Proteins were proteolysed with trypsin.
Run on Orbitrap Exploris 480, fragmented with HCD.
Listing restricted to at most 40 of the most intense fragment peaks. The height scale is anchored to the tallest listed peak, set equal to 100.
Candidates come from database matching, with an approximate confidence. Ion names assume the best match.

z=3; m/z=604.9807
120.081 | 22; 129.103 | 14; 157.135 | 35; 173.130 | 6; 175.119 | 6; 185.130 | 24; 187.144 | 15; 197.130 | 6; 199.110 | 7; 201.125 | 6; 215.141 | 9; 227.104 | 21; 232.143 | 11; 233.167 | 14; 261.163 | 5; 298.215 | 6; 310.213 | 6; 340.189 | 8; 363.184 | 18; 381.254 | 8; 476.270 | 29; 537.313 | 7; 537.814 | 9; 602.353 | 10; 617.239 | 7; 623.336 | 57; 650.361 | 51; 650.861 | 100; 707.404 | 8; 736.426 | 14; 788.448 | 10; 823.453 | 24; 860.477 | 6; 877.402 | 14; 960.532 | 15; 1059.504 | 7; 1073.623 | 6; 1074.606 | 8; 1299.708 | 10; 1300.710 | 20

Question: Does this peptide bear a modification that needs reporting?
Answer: No reportable modification.

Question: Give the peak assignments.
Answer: 175.119 (y1 +R), 232.143 (y2 +G), 363.184 (y3 +M), 476.270 (y4 +L), 623.336 (y5 +F), 736.426 (y6 +L), 823.453 (y7 +S), 261.163 (b2 +FI), 877.402 (b7), 1059.504 (b9-18), 233.167 (a2), 120.081 (imm F)

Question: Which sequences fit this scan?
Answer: FIKDDEELSLFLMGR, confident, 99%
Likely also present: ALLTIPEITAWKIEGR (3+, m/z 604.36): 185.130 (b2), 298.215 (b3), 788.448 (y6), 960.532 (y8), 1073.623 (y9)